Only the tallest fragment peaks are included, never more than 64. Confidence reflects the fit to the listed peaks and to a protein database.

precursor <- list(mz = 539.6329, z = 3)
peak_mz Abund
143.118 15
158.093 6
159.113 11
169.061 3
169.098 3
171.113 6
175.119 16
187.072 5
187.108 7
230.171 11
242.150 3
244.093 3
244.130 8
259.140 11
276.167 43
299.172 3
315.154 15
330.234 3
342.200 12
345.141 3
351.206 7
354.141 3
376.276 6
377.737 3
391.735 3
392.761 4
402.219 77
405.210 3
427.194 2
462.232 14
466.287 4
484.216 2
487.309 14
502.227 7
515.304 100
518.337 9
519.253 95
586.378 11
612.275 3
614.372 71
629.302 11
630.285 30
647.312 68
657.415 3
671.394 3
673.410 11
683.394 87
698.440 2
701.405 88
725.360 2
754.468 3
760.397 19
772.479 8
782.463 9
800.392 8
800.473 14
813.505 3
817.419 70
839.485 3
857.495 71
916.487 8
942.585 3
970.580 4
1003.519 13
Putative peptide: (tmt)-GDIVSVGLQGGETR
Probability correct: 0.99
Mods: a TMT 6/10/11-plex tag on the N-terminus
Chemical formula: C65[13C]4H118N19[15N]O24
Calculated mass: 1615.8732 Da
Mass error: +2.2 ppm
Share of listed intensity explained: 93%
Bond coverage: 12 of 13
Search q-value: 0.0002
Neutral mass: 1615.877 Da
Stretches of unproven order: G1-D2
Annotation: 515.304 [b3]; 519.253 [y5]; 701.405 [b5]; 683.394 [b5-H2O]; 402.219 [b2]; 857.495 [b7]; 614.372 [b4]; 817.419 [y8]; 647.312 [y6]; 276.167 [y2]; 630.285 [y6-NH3]; 760.397 [y7]; 175.119 [y1]; 143.118 [internal-GL-CO]; 315.154 [y6-H2O^2]; 462.232 [y4]; 800.473 [b6]; 487.309 [a3]; 1003.519 [y10]; 259.140 [y2-NH3]; 230.171 [tag ion]; 159.113 [internal-VS-CO]; 586.378 [a4]; 673.410 [a5]; 629.302 [y6-H2O]; 782.463 [b6-H2O]; 772.479 [a6]; 244.130 [internal-SVG]; 916.487 [y9]; 800.392 [y8-NH3]; 187.108 [internal-VS]; 502.227 [y5-NH3]; 158.093 [y1-NH3]; 171.113 [internal-GL]; 187.072 [internal-GE]; 970.580 [b8]; 244.093 [internal-GGE]; 242.150 [internal-LQ]; 169.098 [internal-VS-H2O]; 169.061 [internal-GE-H2O]; 405.210 [y3]; 839.485 [b7-H2O]; 299.172 [internal-GLQ]; 942.585 [a8]; 345.141 [internal-GGET]

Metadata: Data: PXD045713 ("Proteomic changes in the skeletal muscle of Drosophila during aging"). Sampled organism(s): Drosophila melanogaster. Recorded for this sample: run type: fraction series; strain: w1118; material: thorax (skeletal muscle), male; mixed conditions: age 1 week and 8 weeks; fraction: 15. The protease used was trypsin. Note that the data were acquired on Orbitrap Fusion with HCD fragmentation.